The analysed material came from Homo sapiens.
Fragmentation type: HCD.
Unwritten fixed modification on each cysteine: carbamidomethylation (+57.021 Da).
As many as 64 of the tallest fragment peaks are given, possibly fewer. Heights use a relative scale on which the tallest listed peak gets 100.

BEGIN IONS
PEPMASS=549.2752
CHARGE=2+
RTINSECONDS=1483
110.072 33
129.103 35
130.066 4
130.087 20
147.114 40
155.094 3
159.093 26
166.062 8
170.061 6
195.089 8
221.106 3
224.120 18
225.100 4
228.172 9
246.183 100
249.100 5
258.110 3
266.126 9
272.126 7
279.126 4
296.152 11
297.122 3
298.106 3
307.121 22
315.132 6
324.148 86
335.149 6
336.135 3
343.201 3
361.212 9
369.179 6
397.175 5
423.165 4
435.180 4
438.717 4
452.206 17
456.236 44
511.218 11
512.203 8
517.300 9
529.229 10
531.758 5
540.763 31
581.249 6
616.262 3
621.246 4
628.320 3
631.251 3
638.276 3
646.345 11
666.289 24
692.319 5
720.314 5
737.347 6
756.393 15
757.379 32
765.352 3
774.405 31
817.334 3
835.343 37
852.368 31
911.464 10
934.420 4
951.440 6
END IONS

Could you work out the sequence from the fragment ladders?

For the precursor at m/z 549.2752 in charge state 2+, the neutral mass is 1096.536 Da.

y series from the C-terminal end, starting value H2O + H+ (19.018):
y1 147.114: +128.096 = K
y2 246.183: +99.069 = V
y3 361.212: +115.029 = D
y(n) 517.300: +156.088 = maybe R, or G + V; order not shown
y(n) 646.345: +129.045 = E
y(n) 774.405: +128.060 = Q
y(n) 911.464: +137.059 = H
Last y ion to whole peptide (MH+): 186.08 = W

b series, read from the N-terminus, starting from a proton (1.007):
b2 324.148: +323.141 = maybe H + W; order not shown
b3 452.206: +128.058 = Q
b4 581.249: +129.043 = E
b5 638.276: +57.027 = G
b6 737.347: +99.071 = V
b7 852.368: +115.021 = D
b8 951.440: +99.072 = V
The gap from the last b ion to the whole peptide (MH+, less water) is 128.09, which corresponds to K

For the matched peptide, WHQEGVDVK, the calculated mass is 1096.530 Da.

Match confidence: firm
Assignments: 147.114 = y1, 246.183 = y2, 361.212 = y3, 517.300 = y5, 646.345 = y6, 774.405 = y7, 911.464 = y8, 456.236 = y8^2, 324.148 = b2, 452.206 = b3, 581.249 = b4, 638.276 = b5, 737.347 = b6, 369.179 = b6^2, 852.368 = b7, 951.440 = b8, 129.103 = y1-18, 130.087 = y1-17, 228.172 = y2-18, 343.201 = y3-18, 756.393 = y7-18, 757.379 = y7-17, 435.180 = b3-17, 621.246 = b5-17, 720.314 = b6-17, 835.343 = b7-17, 934.420 = b8-17, 296.152 = a2, 540.763 = parent-17^2, 258.110 = internal QE, 266.126 = internal HQ, 272.126 = internal GVD, 297.122 = internal QEG-18, 315.132 = internal QEG, 110.072 = imm. H, 159.093 = imm. W